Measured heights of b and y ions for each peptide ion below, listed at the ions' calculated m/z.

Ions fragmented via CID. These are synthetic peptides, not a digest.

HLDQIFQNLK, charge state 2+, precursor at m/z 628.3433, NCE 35
(251.150 | 35) = b2+,
(260.197 | 4) = y2+,
(304.164 | 3) = b5++,
(325.187 | 3) = y5++,
(366.177 | 13) = b3+,
(374.240 | 18) = y3+,
(377.698 | 4) = b6++,
(494.236 | 15) = b4+,
(498.749 | 11) = b8++,
(502.298 | 10) = y4+,
(503.272 | 6) = y8++,
(555.291 | 12) = b9++,
(559.814 | 5) = y9++,
(607.320 | 33) = b5+,
(649.367 | 26) = y5+,
(754.388 | 14) = b6+,
(762.451 | 18) = y6+,
(882.447 | 13) = b7+,
(890.509 | 19) = y7+,
(996.490 | 15) = b8+,
(1005.536 | 100) = y8+,
(1109.574 | 24) = b9+,
(1118.620 | 26) = y9+

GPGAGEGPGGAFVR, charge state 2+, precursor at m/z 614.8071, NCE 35
(175.119 | 1) = y1+,
(212.103 | 3) = b3+,
(274.187 | 2) = y2+,
(283.140 | 12) = b4+,
(340.162 | 7) = b5+,
(352.198 | 2) = y7++,
(380.709 | 3) = y8++,
(421.256 | 9) = y3+,
(445.230 | 1) = y9++,
(469.204 | 13) = b6+,
(473.741 | 1) = y10++,
(492.293 | 4) = y4+,
(509.259 | 6) = y11++,
(526.226 | 8) = b7+,
(537.770 | 3) = y12++,
(549.314 | 9) = y5+,
(586.296 | 11) = y13++,
(606.336 | 13) = y6+,
(623.278 | 1) = b8+,
(680.300 | 1) = b9+,
(703.389 | 55) = y7+,
(737.321 | 1) = b10+,
(760.410 | 100) = y8+,
(808.358 | 3) = b11+,
(889.453 | 20) = y9+,
(946.474 | 59) = y10+,
(955.427 | 3) = b12+,
(1017.511 | 6) = y11+,
(1054.495 | 6) = b13+,
(1074.533 | 11) = y12+,
(1171.585 | 1) = y13+

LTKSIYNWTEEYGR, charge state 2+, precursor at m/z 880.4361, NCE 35
(343.234 | 4) = b3+,
(395.204 | 13) = y3+,
(430.266 | 9) = b4+,
(524.246 | 14) = y4+,
(543.350 | 11) = b5+,
(554.295 | 1) = b9++,
(609.265 | 1) = y9++,
(653.289 | 15) = y5+,
(683.338 | 1) = b11++,
(706.413 | 13) = b6+,
(709.323 | 1) = y11++,
(754.337 | 34) = y6+,
(764.870 | 7) = b12++,
(773.370 | 89) = y12++,
(793.380 | 2) = b13++,
(820.456 | 10) = b7+,
(823.894 | 23) = y13++,
(940.416 | 33) = y7+,
(1006.536 | 9) = b8+,
(1054.459 | 51) = y8+,
(1107.583 | 4) = b9+,
(1217.522 | 100) = y9+,
(1236.626 | 6) = b10+,
(1330.606 | 29) = y10+,
(1365.668 | 7) = b11+,
(1417.638 | 53) = y11+,
(1528.732 | 6) = b12+,
(1545.733 | 2) = y12+,
(1585.753 | 2) = b13+,
(1646.781 | 1) = y13+

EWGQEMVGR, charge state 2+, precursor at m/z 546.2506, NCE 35
(175.119 | 4) = y1+,
(231.628 | 2) = y4++,
(232.140 | 100) = y2+,
(296.150 | 1) = y5++,
(316.129 | 6) = b2+,
(331.209 | 55) = y3+,
(360.179 | 6) = y6++,
(373.151 | 2) = b3+,
(388.690 | 9) = y7++,
(462.249 | 50) = y4+,
(501.209 | 3) = b4+,
(591.292 | 62) = y5+,
(630.252 | 2) = b5+,
(719.350 | 5) = y6+,
(761.292 | 1) = b6+,
(776.372 | 39) = y7+,
(860.361 | 7) = b7+,
(917.382 | 2) = b8+,
(962.451 | 2) = y8+

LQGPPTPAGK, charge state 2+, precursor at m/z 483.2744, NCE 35
(147.113 | 1) = y1+,
(204.134 | 1) = y2+,
(237.140 | 1) = y5++,
(242.150 | 32) = b2+,
(275.171 | 1) = y3+,
(285.666 | 1) = y6++,
(299.171 | 7) = b3+,
(334.192 | 3) = y7++,
(362.703 | 2) = y8++,
(372.224 | 9) = y4+,
(396.224 | 1) = b4+,
(426.732 | 5) = y9++,
(493.277 | 1) = b5+,
(570.325 | 3) = y6+,
(594.325 | 5) = b6+,
(667.377 | 14) = y7+,
(691.377 | 1) = b7+,
(724.399 | 100) = y8+,
(762.414 | 1) = b8+,
(819.436 | 1) = b9+,
(852.457 | 1) = y9+

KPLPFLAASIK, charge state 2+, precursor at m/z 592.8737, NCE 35
(226.155 | 8) = b2+,
(245.155 | 1) = y5++,
(260.197 | 2) = y2+,
(339.239 | 13) = b3+,
(347.229 | 2) = y3+,
(375.231 | 1) = y7++,
(384.244 | 1) = b7++,
(418.266 | 3) = y4+,
(419.763 | 1) = b8++,
(423.758 | 18) = y8++,
(436.292 | 1) = b4+,
(463.279 | 1) = b9++,
(480.300 | 5) = y9++,
(489.303 | 3) = y5+,
(519.821 | 1) = b10++,
(528.826 | 12) = y10++,
(602.387 | 4) = y6+,
(696.444 | 2) = b6+,
(749.456 | 4) = y7+,
(767.481 | 3) = b7+,
(838.519 | 4) = b8+,
(846.508 | 100) = y8+,
(925.551 | 7) = b9+,
(959.592 | 27) = y9+,
(1038.635 | 14) = b10+,
(1056.645 | 53) = y10+

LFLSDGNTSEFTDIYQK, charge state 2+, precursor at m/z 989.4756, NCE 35
(275.171 | 1) = y2+,
(374.244 | 7) = b3+,
(438.235 | 66) = y3+,
(461.276 | 11) = b4+,
(551.319 | 28) = y4+,
(565.772 | 1) = y9++,
(576.303 | 20) = b5+,
(616.296 | 4) = y10++,
(633.324 | 3) = b6+,
(666.346 | 37) = y5+,
(673.317 | 2) = y11++,
(701.828 | 1) = y12++,
(747.367 | 7) = b7+,
(759.341 | 18) = y13++,
(767.393 | 42) = y6+,
(802.857 | 30) = y14++,
(848.415 | 12) = b8+,
(859.399 | 100) = y15++,
(914.462 | 78) = y7+,
(932.934 | 3) = y16++,
(935.447 | 12) = b9+,
(1043.504 | 43) = y8+,
(1064.490 | 17) = b10+,
(1130.536 | 72) = y9+,
(1211.558 | 11) = b11+,
(1231.584 | 43) = y10+,
(1312.606 | 6) = b12+,
(1345.627 | 14) = y11+,
(1402.649 | 53) = y12+,
(1427.633 | 14) = b13+,
(1517.675 | 20) = y13+,
(1540.717 | 39) = b14+,
(1604.708 | 32) = y14+,
(1703.780 | 11) = b15+,
(1717.792 | 6) = y15+,
(1831.839 | 9) = b16+

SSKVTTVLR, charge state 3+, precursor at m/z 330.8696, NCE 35
(144.605 | 2) = y2++,
(175.071 | 17) = b2+,
(175.119 | 17) = y1+,
(194.139 | 24) = y3++,
(244.663 | 15) = y4++,
(252.145 | 17) = b5++,
(288.203 | 100) = y2+,
(295.187 | 7) = y5++,
(302.669 | 31) = b6++,
(303.166 | 31) = b3+,
(344.721 | 4) = y6++,
(352.203 | 21) = b7++,
(387.271 | 68) = y3+,
(402.235 | 5) = b4+,
(408.745 | 33) = b8++,
(408.769 | 33) = y7++,
(452.285 | 17) = y8++,
(488.319 | 21) = y4+,
(503.282 | 10) = b5+,
(589.367 | 1) = y5+,
(604.330 | 23) = b6+,
(688.435 | 1) = y6+,
(703.398 | 1) = b7+

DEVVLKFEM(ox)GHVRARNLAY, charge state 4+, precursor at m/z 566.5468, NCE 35
(182.081 | 5) = y1+,
(245.077 | 100) = b2+,
(253.118 | 1) = y2+,
(288.500 | 1) = y7+++,
(318.677 | 1) = y5++,
(342.700 | 2) = b6++,
(344.145 | 44) = b3+,
(354.195 | 1) = y6++,
(366.202 | 1) = y3+,
(367.209 | 1) = y9+++,
(386.216 | 2) = y10+++,
(416.234 | 1) = b7++,
(432.246 | 3) = y7++,
(434.545 | 1) = b11+++,
(435.228 | 5) = y11+++,
(443.214 | 14) = b4+,
(467.567 | 3) = b12+++,
(480.755 | 5) = b8++,
(481.780 | 3) = y8++,
(519.601 | 1) = b13+++,
(527.265 | 11) = y13+++,
(543.280 | 9) = b14+++,
(556.298 | 4) = b5+,
(569.963 | 6) = y14+++,
(578.820 | 5) = y10++,
(582.784 | 1) = b10++,
(595.314 | 1) = b15+++,
(607.658 | 78) = y15+++,
(633.328 | 1) = b16+++,
(636.346 | 1) = y5+,
(651.313 | 2) = b11++,
(652.338 | 16) = y11++,
(684.393 | 3) = b6+,
(694.702 | 14) = b18+++,
(700.848 | 2) = b12++,
(707.383 | 1) = y6+,
(716.718 | 16) = y18+++,
(716.859 | 16) = y12++,
(778.898 | 1) = b13++,
(790.394 | 33) = y13++,
(814.417 | 1) = b14++,
(831.461 | 1) = b7+,
(854.441 | 6) = y14++,
(863.485 | 1) = y7+,
(892.467 | 1) = b15++,
(910.983 | 3) = y15++,
(960.504 | 1) = b8+,
(960.517 | 1) = y16++,
(962.553 | 1) = y8+,
(1107.539 | 1) = b9+

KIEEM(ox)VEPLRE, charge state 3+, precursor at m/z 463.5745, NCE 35
(148.060 | 3) = y1+,
(186.118 | 1) = b3++,
(209.126 | 1) = y3++,
(242.186 | 2) = b2+,
(257.653 | 19) = y4++,
(304.162 | 3) = y2+,
(322.174 | 2) = y5++,
(324.157 | 7) = b5++,
(371.229 | 5) = b3+,
(371.708 | 5) = y6++,
(373.691 | 10) = b6++,
(417.246 | 3) = y3+,
(438.213 | 58) = b7++,
(445.226 | 2) = y7++,
(486.739 | 1) = b8++,
(500.271 | 2) = b4+,
(509.747 | 1) = y8++,
(514.298 | 100) = y4+,
(543.281 | 1) = b9++,
(574.269 | 1) = y9++,
(621.332 | 9) = b10++,
(630.811 | 2) = y10++,
(643.341 | 8) = y5+,
(647.307 | 16) = b5+,
(742.409 | 1) = y6+,
(746.375 | 16) = b6+,
(875.418 | 7) = b7+

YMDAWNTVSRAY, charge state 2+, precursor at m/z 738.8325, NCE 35
(253.118 | 12) = y2+,
(295.111 | 14) = b2+,
(348.687 | 1) = y6++,
(409.219 | 31) = y3+,
(410.138 | 37) = b3+,
(481.175 | 21) = b4+,
(496.251 | 99) = y4+,
(498.749 | 3) = y8++,
(534.267 | 1) = y9++,
(595.320 | 64) = y5+,
(612.777 | 88) = b10++,
(648.296 | 98) = b11++,
(657.301 | 6) = y11++,
(667.254 | 37) = b5+,
(696.367 | 45) = y6+,
(781.297 | 12) = b6+,
(810.410 | 100) = y7+,
(882.345 | 8) = b7+,
(981.413 | 20) = b8+,
(996.490 | 59) = y8+,
(1067.527 | 20) = y9+,
(1068.446 | 15) = b9+,
(1182.554 | 56) = y10+,
(1224.547 | 34) = b10+,
(1295.584 | 11) = b11+,
(1313.594 | 2) = y11+